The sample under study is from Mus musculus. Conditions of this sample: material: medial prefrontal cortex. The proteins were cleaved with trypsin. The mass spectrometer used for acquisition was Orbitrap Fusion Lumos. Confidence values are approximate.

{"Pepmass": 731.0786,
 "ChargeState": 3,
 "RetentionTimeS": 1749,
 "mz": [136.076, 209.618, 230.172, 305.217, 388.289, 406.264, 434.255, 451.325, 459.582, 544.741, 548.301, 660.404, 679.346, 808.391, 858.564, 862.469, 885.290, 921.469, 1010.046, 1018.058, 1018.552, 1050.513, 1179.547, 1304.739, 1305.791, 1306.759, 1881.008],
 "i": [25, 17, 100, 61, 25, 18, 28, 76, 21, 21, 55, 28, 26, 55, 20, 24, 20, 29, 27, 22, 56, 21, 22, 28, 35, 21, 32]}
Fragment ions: 451.33 y1+ +K(tmtpro), 434.26 b1+ +(tmtpro)-E, 548.30 b2+ +N, 679.35 b3+ +M, 808.39 b4+ +E, 921.47 b5+ +L, 1050.51 b6+ +E, 1179.55 b7+ +E, 406.26 a1+, 305.22 cleaved tag
Sequence: (tmtpro)-ENMELEEK(tmtpro)EK(tmtpro)
How sure: 99%
Modified residues: a TMTpro tag on the N-terminus, a TMTpro tag on K8 and a TMTpro tag on K10 | Molecular formula: C76[13C]21H162N16[15N]6O31S | Calculated mass: 2190.2024 Da | Error: +5.3 ppm | Intensity explained: 43% | Protein: SWI/SNF-related matrix-associated actin-dependent regulator of chromatin subfamily A member 5 (Smarca5, Q91ZW3) | Position in protein: 1010-1019 | Protein's organism: Mus musculus | Neutral mass: 2190.214 Da | Residues the ladder does not order: K8-E9